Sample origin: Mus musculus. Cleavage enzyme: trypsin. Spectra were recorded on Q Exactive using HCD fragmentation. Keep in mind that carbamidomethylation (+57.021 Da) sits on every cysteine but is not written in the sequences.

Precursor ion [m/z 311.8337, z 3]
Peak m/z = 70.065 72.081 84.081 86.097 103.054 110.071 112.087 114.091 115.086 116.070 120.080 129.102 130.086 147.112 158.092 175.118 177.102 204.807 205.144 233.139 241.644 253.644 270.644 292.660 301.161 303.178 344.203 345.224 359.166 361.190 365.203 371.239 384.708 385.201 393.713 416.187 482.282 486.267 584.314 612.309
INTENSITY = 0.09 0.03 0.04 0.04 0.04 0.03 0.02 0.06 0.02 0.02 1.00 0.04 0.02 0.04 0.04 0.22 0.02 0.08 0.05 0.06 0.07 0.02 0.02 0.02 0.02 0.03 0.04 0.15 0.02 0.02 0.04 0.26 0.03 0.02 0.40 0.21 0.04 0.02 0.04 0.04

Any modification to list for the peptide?
No, nothing to report.

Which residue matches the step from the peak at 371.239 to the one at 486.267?
A residue mass of 115.027, that of aspartate (D), matches the observed gap of 115.028.

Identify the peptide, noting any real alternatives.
{"FGSRDPVR": "99%"}

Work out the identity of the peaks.
P immonium at 70.07 | V immonium at 72.08 | R-NH3 immonium at 112.09 | F immonium at 120.08 | y(1)-NH3 at 158.09 | y(1) at 175.12 | a(2) at 177.10 | internal GSR at 301.16 | internal SRD at 359.17 | y(6)++ at 365.20 | y(3) at 371.24 | y(7)-H2O++ at 384.71 | y(7)-NH3++ at 385.20 | y(7)++ at 393.71 | internal GSRD at 416.19 | y(4) at 486.27

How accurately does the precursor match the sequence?
With a calculated m/z of 311.8349, the error comes to -3.8 ppm.

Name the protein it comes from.
Glycogen phosphorylase, muscle form (Pygm, Q9WUB3), residues 317 to 324.